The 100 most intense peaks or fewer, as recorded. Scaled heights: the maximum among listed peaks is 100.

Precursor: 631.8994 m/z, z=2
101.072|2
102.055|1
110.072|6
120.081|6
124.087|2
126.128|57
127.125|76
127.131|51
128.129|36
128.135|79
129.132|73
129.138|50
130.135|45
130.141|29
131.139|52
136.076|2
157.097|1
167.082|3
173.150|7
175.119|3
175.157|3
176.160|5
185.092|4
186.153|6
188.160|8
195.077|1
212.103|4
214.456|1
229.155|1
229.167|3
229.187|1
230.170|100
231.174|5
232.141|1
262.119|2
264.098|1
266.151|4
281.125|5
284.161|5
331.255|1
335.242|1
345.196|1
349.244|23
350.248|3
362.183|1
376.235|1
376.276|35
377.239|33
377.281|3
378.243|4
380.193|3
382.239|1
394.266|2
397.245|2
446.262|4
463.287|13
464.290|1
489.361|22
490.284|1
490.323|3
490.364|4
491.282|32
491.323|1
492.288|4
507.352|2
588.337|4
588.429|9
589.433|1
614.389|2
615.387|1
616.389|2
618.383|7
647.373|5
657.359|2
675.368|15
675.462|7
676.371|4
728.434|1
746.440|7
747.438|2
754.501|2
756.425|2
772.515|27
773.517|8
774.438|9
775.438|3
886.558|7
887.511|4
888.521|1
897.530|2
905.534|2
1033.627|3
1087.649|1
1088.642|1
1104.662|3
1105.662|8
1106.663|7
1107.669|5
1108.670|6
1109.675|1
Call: (+229.16)-FNPSVLK(+229.16)
Probability: 99%
Chemical formula: C54[13C]8H101N11[15N]2O14 | Precursor error: +3.4 ppm | Backbone bonds with an ion: 6 of 6 | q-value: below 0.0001 | Measured neutral mass: 1261.784 Da | Residues whose order the peaks leave open: none
Marked peaks:
| m/z | ion |
|---|---|
| 376.276 | y1 |
| 489.361 | y2 |
| 588.429 | y3 |
| 675.462 | y4 |
| 772.515 | y5 |
| 886.558 | y6 |
| 377.239 | b1 |
| 491.282 | b2 |
| 588.337 | b3 |
| 675.368 | b4 |
| 774.438 | b5 |
| 754.501 | y5-H2O |
| 657.359 | b4-H2O |
| 756.425 | b5-H2O |
| 349.244 | a1 |
| 463.287 | a2 |
| 647.373 | a4 |
| 746.440 | a5 |
| 157.097 | internal PS-CO |
| 167.082 | internal PS-H2O |
| 185.092 | internal PS |
| 212.103 | internal NP |
| 266.151 | internal PSV-H2O |
| 284.161 | internal PSV |
| 397.245 | internal PSVL |
| 120.081 | immonium F |
| 230.170 | intact tag |
| 126.128 | tag reporter |
| 127.125 | tag reporter |
| 127.131 | tag reporter |
| 128.129 | tag reporter |
| 128.135 | tag reporter |
| 129.132 | tag reporter |
| 129.138 | tag reporter |
| 130.135 | tag reporter |
| 130.141 | tag reporter |
| 131.139 | tag reporter |
| 231.174 | intact tag iso1 |
| 350.248 | a1 iso1 |
| 377.281 | y1 iso1 |
| 378.243 | b1 iso1 |
| 464.290 | a2 iso1 |
| 490.364 | y2 iso1 |
| 492.288 | b2 iso1 |
| 589.433 | y3 iso1 |
| 676.371 | b4 iso1 |
| 747.438 | a5 iso1 |
| 773.517 | y5 iso1 |
| 775.438 | b5 iso1 |

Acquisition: The biological material was derived from Mus musculus. Conditions of this sample: material: skeletal muscle. Digestion enzyme: trypsin. Data were collected on Q Exactive HF.